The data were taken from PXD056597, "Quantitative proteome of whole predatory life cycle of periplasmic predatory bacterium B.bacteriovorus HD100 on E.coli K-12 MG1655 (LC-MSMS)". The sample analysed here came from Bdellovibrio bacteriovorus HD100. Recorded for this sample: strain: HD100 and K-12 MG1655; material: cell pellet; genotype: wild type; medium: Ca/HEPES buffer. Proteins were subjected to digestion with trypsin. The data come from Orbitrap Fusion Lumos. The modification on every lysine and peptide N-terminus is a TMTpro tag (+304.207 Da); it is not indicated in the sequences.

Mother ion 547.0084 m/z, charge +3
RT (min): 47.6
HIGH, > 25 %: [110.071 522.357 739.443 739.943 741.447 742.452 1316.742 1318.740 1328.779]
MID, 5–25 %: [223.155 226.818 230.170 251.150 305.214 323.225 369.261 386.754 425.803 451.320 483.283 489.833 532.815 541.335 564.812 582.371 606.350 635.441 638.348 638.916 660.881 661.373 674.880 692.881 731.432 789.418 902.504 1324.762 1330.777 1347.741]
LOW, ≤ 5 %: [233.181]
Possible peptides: {"KLQNAITSR": "90%"}
Molecular formula: C59[13C]14H129N17[15N]4O20
Mass error: -2.4 ppm
Backbone bonds with an ion: 5 of 8
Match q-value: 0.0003
Source protein: protein-secreting ATPase (Bd1596, Q6MMN0)
Location: 226-234
Interpreted peaks: b5^2 (582.371), y8 (902.504), b1^2 (369.261), b3^2 (489.833), y7 (789.418), tag ion (305.214), b6^2 (638.916), b2^2 (425.803), parent-NH3^3 (541.335)